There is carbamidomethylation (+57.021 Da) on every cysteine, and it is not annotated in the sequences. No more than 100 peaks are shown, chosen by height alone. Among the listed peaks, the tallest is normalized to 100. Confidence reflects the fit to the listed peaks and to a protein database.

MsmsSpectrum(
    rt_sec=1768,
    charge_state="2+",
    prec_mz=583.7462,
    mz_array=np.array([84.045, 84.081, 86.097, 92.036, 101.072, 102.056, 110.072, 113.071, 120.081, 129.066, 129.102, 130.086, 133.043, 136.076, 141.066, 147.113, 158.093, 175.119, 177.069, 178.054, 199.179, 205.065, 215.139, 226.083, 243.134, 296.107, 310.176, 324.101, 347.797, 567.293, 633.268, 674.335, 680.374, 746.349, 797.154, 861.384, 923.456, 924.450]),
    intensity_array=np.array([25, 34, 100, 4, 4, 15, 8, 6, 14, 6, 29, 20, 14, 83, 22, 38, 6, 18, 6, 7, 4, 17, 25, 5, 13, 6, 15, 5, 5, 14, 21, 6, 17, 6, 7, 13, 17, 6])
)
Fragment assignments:
86.097  imm. L/I
136.076  imm. Y
147.113  y1
84.081  imm. K-NH3
129.102  y1-H2O
141.066  b2-CH4SO
633.268  y4
130.086  y1-NH3
205.065  b2
310.176  y2
133.043  imm. C(cam)
861.384  y6
177.069  a2
296.107  internal CY-CO
746.349  y5
324.101  internal CY
What it could be:
* M(ox)GTDICYYK (secure)
Modified residues: oxidation on M1
Elemental formula: C50H75N11O17S2
Neutral mass: 1165.478 Da
Residues whose order the peaks leave open: M1-G2, C6-Y7

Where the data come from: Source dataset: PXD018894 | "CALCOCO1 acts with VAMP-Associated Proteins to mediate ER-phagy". Derived from Homo sapiens. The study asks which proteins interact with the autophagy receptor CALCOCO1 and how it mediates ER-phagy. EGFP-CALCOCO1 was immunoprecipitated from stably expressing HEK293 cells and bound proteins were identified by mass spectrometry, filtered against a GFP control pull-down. The sample: strain: Flp-In T-REx HEK293; material: cell lysate; genotype: stable expression of EGFP-CALCOCO1; treatment: bait: EGFP-CALCOCO1; extract: GFP immunoprecipitate. Protease for the digest: trypsin. Spectra were acquired by HCD fragmentation; the instrument was Q Exactive.